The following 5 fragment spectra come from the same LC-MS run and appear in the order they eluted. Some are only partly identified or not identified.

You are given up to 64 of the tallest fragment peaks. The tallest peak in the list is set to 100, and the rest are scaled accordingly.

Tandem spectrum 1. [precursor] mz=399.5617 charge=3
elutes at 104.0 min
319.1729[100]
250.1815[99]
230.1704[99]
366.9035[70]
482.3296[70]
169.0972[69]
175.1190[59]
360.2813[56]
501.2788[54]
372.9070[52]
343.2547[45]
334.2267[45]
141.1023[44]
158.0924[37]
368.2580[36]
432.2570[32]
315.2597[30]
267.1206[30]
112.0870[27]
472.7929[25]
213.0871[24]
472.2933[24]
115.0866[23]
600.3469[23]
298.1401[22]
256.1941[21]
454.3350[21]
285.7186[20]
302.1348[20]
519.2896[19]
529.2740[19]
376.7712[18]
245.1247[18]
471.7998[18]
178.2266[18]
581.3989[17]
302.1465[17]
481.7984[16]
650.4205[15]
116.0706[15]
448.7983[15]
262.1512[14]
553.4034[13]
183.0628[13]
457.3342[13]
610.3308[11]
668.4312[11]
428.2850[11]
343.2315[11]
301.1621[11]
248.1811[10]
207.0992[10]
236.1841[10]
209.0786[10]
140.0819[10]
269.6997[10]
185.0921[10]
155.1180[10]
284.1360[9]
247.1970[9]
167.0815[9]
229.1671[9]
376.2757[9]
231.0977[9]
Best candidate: (tmt)-LRVS(ph)LGSR - 99%
Share of listed intensity explained: 50%
Bond coverage: 6 of 7
Measured neutral mass: 1195.663 Da
Fragment annotation:
319.1729[100] (y3)
250.1815[99] (b2++)
230.1704[99] (cleaved tag)
366.9035[70] (p-H3PO4+++)
482.3296[70] (b2-NH3)
169.0972[69] (n/a)
175.1190[59] (y1)
360.2813[56] (n/a)
501.2788[54] (y5-H3PO4)
372.9070[52] (n/a)
343.2547[45] (b1)
334.2267[45] (b4-H3PO4++)
141.1023[44] (n/a)
158.0924[37] (y1-NH3)
368.2580[36] (n/a)
432.2570[32] (y4)
315.2597[30] (a1)
267.1206[30] (n/a)
112.0870[27] (Imm-R-NH3)
472.7929[25] (n/a)
213.0871[24] (n/a)
472.2933[24] (n/a)
115.0866[23] (n/a)
600.3469[23] (y6-H3PO4)
298.1401[22] (n/a)
256.1941[21] (n/a)
454.3350[21] (n/a)
285.7186[20] (n/a)
302.1348[20] (n/a)
519.2896[19] (n/a)
529.2740[19] (n/a)
376.7712[18] (n/a)
245.1247[18] (y2-NH3)
471.7998[18] (n/a)
178.2266[18] (n/a)
581.3989[17] (b3-NH3)
302.1465[17] (y3-NH3)
481.7984[16] (n/a)
650.4205[15] (n/a)
116.0706[15] (n/a)
448.7983[15] (n/a)
262.1512[14] (y2)
553.4034[13] (n/a)
183.0628[13] (n/a)
457.3342[13] (n/a)
610.3308[11] (n/a)
668.4312[11] (n/a)
428.2850[11] (n/a)
343.2315[11] (n/a)
301.1621[11] (y3-H2O)
248.1811[10] (n/a)
207.0992[10] (n/a)
236.1841[10] (n/a)
209.0786[10] (n/a)
140.0819[10] (n/a)
269.6997[10] (n/a)
185.0921[10] (n/a)
155.1180[10] (n/a)
284.1360[9] (n/a)
247.1970[9] (n/a)
167.0815[9] (n/a)
229.1671[9] (n/a)
376.2757[9] (n/a)
231.0977[9] (n/a)

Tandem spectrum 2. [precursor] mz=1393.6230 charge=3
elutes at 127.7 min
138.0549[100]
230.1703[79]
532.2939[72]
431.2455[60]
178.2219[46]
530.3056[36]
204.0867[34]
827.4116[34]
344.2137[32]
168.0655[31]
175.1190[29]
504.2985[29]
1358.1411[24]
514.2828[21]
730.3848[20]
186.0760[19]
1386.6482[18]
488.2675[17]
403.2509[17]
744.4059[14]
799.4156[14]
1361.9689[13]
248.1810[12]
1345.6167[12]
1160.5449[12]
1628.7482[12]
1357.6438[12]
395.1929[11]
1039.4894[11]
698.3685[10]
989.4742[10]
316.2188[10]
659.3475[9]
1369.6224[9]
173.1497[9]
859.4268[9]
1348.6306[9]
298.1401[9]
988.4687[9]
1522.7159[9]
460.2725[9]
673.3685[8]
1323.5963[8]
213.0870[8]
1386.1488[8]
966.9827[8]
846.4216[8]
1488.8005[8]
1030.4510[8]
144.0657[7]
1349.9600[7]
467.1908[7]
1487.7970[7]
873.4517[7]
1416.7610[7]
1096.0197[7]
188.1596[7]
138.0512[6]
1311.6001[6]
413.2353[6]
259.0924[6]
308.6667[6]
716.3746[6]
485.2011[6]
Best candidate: (tmt)-NSTPS(ph)EPDSGQGPPAEEEEGEEEAAK(tmt)EEAEAQGVR - 65%; else (tmt)-NSTPSEPDS(ph)GQGPPAEEEEGEEEAAK(tmt)EEAEAQGVR - 30%
Measured neutral mass: 4177.847 Da
Fragment annotation (top candidate):
138.0549[100] (n/a)
230.1703[79] (cleaved tag)
532.2939[72] (b3)
431.2455[60] (b2)
178.2219[46] (n/a)
530.3056[36] (y5)
204.0867[34] (n/a)
827.4116[34] (b6-H3PO4)
344.2137[32] (b1)
168.0655[31] (n/a)
175.1190[29] (y1)
504.2985[29] (a3)
1358.1411[24] (n/a)
514.2828[21] (b3-H2O)
730.3848[20] (y7)
186.0760[19] (n/a)
1386.6482[18] (n/a)
488.2675[17] (n/a)
403.2509[17] (a2)
744.4059[14] (y12++)
799.4156[14] (n/a)
1361.9689[13] (n/a)
248.1810[12] (n/a)
1345.6167[12] (n/a)
1160.5449[12] (n/a)
1628.7482[12] (n/a)
1357.6438[12] (n/a)
395.1929[11] (int. PPAE)
1039.4894[11] (b8-H3PO4)
698.3685[10] (b5-H3PO4)
989.4742[10] (y9 isotope)
316.2188[10] (a1)
659.3475[9] (y6)
1369.6224[9] (n/a)
173.1497[9] (n/a)
859.4268[9] (y8)
1348.6306[9] (y23-NH3++)
298.1401[9] (int. PAE)
988.4687[9] (y9)
1522.7159[9] (n/a)
460.2725[9] (n/a)
673.3685[8] (y10++)
1323.5963[8] (n/a)
213.0870[8] (int. PD)
1386.1488[8] (n/a)
966.9827[8] (n/a)
846.4216[8] (n/a)
1488.8005[8] (y12 isotope)
1030.4510[8] (n/a)
144.0657[7] (n/a)
1349.9600[7] (n/a)
467.1908[7] (n/a)
1487.7970[7] (y12)
873.4517[7] (y14++)
1416.7610[7] (y11)
1096.0197[7] (n/a)
188.1596[7] (n/a)
138.0512[6] (n/a)
1311.6001[6] (b11-H3PO4)
413.2353[6] (b2-H2O)
259.0924[6] (int. EE)
308.6667[6] (n/a)
716.3746[6] (n/a)
485.2011[6] (int. PDSGQ)

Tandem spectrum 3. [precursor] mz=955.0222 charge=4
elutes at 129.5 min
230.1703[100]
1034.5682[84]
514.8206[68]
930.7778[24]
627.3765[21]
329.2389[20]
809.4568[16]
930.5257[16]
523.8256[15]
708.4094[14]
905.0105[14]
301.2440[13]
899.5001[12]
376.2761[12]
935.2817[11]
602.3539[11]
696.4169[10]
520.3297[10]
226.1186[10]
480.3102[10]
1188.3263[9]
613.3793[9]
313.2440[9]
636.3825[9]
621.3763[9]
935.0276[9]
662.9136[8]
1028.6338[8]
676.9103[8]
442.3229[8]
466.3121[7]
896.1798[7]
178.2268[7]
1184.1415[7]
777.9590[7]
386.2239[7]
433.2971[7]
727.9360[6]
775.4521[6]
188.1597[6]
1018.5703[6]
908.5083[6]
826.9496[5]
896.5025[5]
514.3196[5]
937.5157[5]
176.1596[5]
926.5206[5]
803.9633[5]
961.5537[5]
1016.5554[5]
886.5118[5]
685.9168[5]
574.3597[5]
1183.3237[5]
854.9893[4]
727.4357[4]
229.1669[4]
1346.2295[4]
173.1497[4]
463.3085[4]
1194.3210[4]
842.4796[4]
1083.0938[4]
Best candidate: (tmt)-VLC(cam)K(tmt)S(ph)PQVTTENITTNTK(tmt)PQTSTSGK(tmt) - 99%
Share of listed intensity explained: 77%
Bond coverage: 20 of 25
Measured neutral mass: 3816.060 Da
Fragment annotation:
230.1703[100] (cleaved tag)
1034.5682[84] (y8)
514.8206[68] (b5-H3PO4++)
930.7778[24] (p-H3PO4++++ isotope)
627.3765[21] (b7-H3PO4++)
329.2389[20] (b1)
809.4568[16] (y6)
930.5257[16] (p-H3PO4++++)
523.8256[15] (n/a)
708.4094[14] (y5)
905.0105[14] (y13++)
301.2440[13] (a1)
899.5001[12] (b12-H3PO4++)
376.2761[12] (y1)
935.2817[11] (n/a)
602.3539[11] (b3)
696.4169[10] (y9++)
520.3297[10] (y3)
226.1186[10] (int. PQ)
480.3102[10] (b4++)
1188.3263[9] (n/a)
613.3793[9] (n/a)
313.2440[9] (n/a)
636.3825[9] (n/a)
621.3763[9] (y4)
935.0276[9] (n/a)
662.9136[8] (n/a)
1028.6338[8] (b5-H3PO4)
676.9103[8] (b8-H3PO4++)
442.3229[8] (b2)
466.3121[7] (n/a)
896.1798[7] (n/a)
178.2268[7] (n/a)
1184.1415[7] (y18++)
777.9590[7] (b10-H3PO4++)
386.2239[7] (n/a)
433.2971[7] (y2)
727.9360[6] (b9-H3PO4++ isotope)
775.4521[6] (n/a)
188.1597[6] (n/a)
1018.5703[6] (y15++)
908.5083[6] (n/a)
826.9496[5] (b10++)
896.5025[5] (y13-NH3++)
514.3196[5] (n/a)
937.5157[5] (y7)
176.1596[5] (n/a)
926.5206[5] (n/a)
803.9633[5] (y11++)
961.5537[5] (y14++)
1016.5554[5] (y8-H2O)
886.5118[5] (n/a)
685.9168[5] (n/a)
574.3597[5] (a3)
1183.3237[5] (n/a)
854.9893[4] (n/a)
727.4357[4] (b9-H3PO4++)
229.1669[4] (n/a)
1346.2295[4] (y21++)
173.1497[4] (n/a)
463.3085[4] (n/a)
1194.3210[4] (n/a)
842.4796[4] (b11-H3PO4++)
1083.0938[4] (y16++)

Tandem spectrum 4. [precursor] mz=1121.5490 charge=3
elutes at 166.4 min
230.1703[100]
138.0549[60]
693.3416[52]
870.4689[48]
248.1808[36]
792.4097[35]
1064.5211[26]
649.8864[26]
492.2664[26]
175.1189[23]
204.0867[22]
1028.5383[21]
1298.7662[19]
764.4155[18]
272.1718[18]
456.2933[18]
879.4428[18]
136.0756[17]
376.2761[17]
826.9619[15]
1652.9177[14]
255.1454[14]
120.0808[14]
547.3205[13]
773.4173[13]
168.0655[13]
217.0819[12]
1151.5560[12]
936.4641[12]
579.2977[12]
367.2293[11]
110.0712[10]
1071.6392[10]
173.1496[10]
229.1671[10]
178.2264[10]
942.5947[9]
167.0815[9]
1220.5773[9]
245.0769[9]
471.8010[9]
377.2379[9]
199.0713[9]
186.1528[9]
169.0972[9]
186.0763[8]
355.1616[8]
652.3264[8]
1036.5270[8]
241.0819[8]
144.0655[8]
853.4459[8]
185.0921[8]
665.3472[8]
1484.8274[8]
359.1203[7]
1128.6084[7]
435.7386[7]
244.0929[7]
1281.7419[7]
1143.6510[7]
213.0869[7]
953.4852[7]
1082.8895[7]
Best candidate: (tmt)-FDSNVSGQSSFGTS(ph)PAADNIEK(tmt)EALPR - 75%; else (tmt)-FDSNVSGQSS(ph)FGTSPAADNIEK(tmt)EALPR - 15%; else (tmt)-FDSNVSGQSSFGT(ph)SPAADNIEK(tmt)EALPR - 5%
Measured neutral mass: 3361.625 Da
Fragment annotation (top candidate):
230.1703[100] (cleaved tag)
138.0549[60] (n/a)
693.3416[52] (b4)
870.4689[48] (n/a)
248.1808[36] (n/a)
792.4097[35] (b5)
1064.5211[26] (b8)
649.8864[26] (y9++)
492.2664[26] (b2)
175.1189[23] (y1)
204.0867[22] (n/a)
1028.5383[21] (n/a)
1298.7662[19] (y9)
764.4155[18] (a5)
272.1718[18] (y2)
456.2933[18] (y4)
879.4428[18] (b6)
136.0756[17] (n/a)
376.2761[17] (n/a)
826.9619[15] (y13++)
1652.9177[14] (y13)
255.1454[14] (y2-NH3)
120.0808[14] (Imm-F)
547.3205[13] (n/a)
773.4173[13] (n/a)
168.0655[13] (n/a)
217.0819[12] (n/a)
1151.5560[12] (b9)
936.4641[12] (b7)
579.2977[12] (b3)
367.2293[11] (n/a)
110.0712[10] (n/a)
1071.6392[10] (y7)
173.1496[10] (n/a)
229.1671[10] (n/a)
178.2264[10] (n/a)
942.5947[9] (y6)
167.0815[9] (n/a)
1220.5773[9] (b10-H2O)
245.0769[9] (n/a)
471.8010[9] (y6++)
377.2379[9] (b1)
199.0713[9] (n/a)
186.1528[9] (n/a)
169.0972[9] (int. PA)
186.0763[8] (n/a)
355.1616[8] (int. PAAD)
652.3264[8] (n/a)
1036.5270[8] (a8)
241.0819[8] (n/a)
144.0655[8] (n/a)
853.4459[8] (n/a)
185.0921[8] (n/a)
665.3472[8] (a4)
1484.8274[8] (y11)
359.1203[7] (n/a)
1128.6084[7] (n/a)
435.7386[7] (n/a)
244.0929[7] (n/a)
1281.7419[7] (y9-NH3)
1143.6510[7] (n/a)
213.0869[7] (n/a)
953.4852[7] (n/a)
1082.8895[7] (n/a)

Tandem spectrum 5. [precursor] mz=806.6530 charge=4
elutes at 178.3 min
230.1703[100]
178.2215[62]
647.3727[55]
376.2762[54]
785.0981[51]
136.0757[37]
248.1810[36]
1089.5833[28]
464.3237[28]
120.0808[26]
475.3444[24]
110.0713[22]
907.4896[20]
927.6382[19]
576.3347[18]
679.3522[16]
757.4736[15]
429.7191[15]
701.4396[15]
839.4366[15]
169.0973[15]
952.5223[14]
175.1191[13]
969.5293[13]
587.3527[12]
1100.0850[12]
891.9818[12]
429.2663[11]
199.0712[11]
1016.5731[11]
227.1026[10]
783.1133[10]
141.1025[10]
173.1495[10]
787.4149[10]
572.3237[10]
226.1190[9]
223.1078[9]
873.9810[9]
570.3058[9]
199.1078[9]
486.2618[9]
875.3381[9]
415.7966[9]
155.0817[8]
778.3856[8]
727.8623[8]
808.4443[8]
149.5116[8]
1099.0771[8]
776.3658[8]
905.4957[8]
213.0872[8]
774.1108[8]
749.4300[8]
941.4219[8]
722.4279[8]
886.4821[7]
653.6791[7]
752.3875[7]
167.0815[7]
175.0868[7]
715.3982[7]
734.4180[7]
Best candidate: (tmt)-QAFAPYYSEDYTENLLHLHDAEIVR - 90%
Share of listed intensity explained: 36%
Bond coverage: 10 of 24
Measured neutral mass: 3222.583 Da
Fragment annotation:
230.1703[100] (cleaved tag)
178.2215[62] (n/a)
647.3727[55] (b4)
376.2762[54] (n/a)
785.0981[51] (n/a)
136.0757[37] (Imm-Y)
248.1810[36] (n/a)
1089.5833[28] (y9)
464.3237[28] (n/a)
120.0808[26] (Imm-F)
475.3444[24] (n/a)
110.0713[22] (Imm-H)
907.4896[20] (b6)
927.6382[19] (n/a)
576.3347[18] (b3)
679.3522[16] (n/a)
757.4736[15] (n/a)
429.7191[15] (n/a)
701.4396[15] (n/a)
839.4366[15] (y7)
169.0973[15] (n/a)
952.5223[14] (y8)
175.1191[13] (y1)
969.5293[13] (n/a)
587.3527[12] (y5)
1100.0850[12] (n/a)
891.9818[12] (n/a)
429.2663[11] (b2)
199.0712[11] (n/a)
1016.5731[11] (n/a)
227.1026[10] (n/a)
783.1133[10] (n/a)
141.1025[10] (n/a)
173.1495[10] (n/a)
787.4149[10] (n/a)
572.3237[10] (n/a)
226.1190[9] (n/a)
223.1078[9] (n/a)
873.9810[9] (n/a)
570.3058[9] (n/a)
199.1078[9] (n/a)
486.2618[9] (n/a)
875.3381[9] (n/a)
415.7966[9] (n/a)
155.0817[8] (n/a)
778.3856[8] (n/a)
727.8623[8] (n/a)
808.4443[8] (n/a)
149.5116[8] (n/a)
1099.0771[8] (n/a)
776.3658[8] (n/a)
905.4957[8] (n/a)
213.0872[8] (n/a)
774.1108[8] (n/a)
749.4300[8] (n/a)
941.4219[8] (n/a)
722.4279[8] (n/a)
886.4821[7] (n/a)
653.6791[7] (n/a)
752.3875[7] (n/a)
167.0815[7] (n/a)
175.0868[7] (n/a)
715.3982[7] (y12++)
734.4180[7] (n/a)

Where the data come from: Species: Mus musculus. Conditions of this sample: strain: mouse embryonic fibroblasts; material: cells; medium: 25 mM glucose medium; extract: Fe-NTA phosphopeptide enrichment; mixed genotypes: IRE1 knockout and IRE1 knockout with IRE1-HA re-expression. The digestion used trypsin. These are HCD spectra acquired on Orbitrap Fusion Lumos.